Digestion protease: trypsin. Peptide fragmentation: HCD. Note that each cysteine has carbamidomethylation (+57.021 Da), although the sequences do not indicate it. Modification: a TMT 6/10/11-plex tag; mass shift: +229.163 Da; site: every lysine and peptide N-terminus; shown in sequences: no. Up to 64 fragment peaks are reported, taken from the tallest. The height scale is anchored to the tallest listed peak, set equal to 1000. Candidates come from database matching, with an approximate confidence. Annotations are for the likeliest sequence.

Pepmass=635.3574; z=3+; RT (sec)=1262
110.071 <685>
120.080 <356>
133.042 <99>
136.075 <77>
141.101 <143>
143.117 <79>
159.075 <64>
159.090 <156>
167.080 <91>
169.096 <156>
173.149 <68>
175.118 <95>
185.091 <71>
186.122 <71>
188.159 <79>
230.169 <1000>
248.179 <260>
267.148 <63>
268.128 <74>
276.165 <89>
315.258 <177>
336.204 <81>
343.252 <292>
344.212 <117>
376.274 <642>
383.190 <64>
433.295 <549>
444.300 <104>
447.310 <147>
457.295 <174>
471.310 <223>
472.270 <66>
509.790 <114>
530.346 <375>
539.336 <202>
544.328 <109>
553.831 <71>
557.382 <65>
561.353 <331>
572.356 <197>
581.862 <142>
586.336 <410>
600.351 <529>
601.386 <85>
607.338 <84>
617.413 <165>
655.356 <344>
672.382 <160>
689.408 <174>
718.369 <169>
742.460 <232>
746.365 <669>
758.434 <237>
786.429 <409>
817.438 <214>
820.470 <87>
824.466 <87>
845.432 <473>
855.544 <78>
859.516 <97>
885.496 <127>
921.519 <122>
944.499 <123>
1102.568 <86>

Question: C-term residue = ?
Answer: Lysine, K.

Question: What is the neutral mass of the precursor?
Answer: 1903.050 Da, calculated as (m/z − 1.00728) × 3.

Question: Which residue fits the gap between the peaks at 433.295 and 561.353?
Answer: The interval measures 128.058 and matches glutamine (Q), residue mass 128.059.

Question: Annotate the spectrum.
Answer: 230.169 is whole tag, 746.365 is b4, 376.274 is y1, 433.295 is y2, 845.432 is b5, 586.336 is b3, 561.353 is y3, 817.438 is a5, 457.295 is b2, 689.408 is y4, 718.369 is a4, 672.382 is y4-NH3, 944.499 is b6, 344.212 is b1, 544.328 is y3-NH3, 133.042 is imm(C(cam)), 859.516 is y6, 1102.568 is b8, 472.270 is y7-NH3(2+)

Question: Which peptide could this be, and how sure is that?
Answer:
- NLECVVTGLQQGK, probability 99%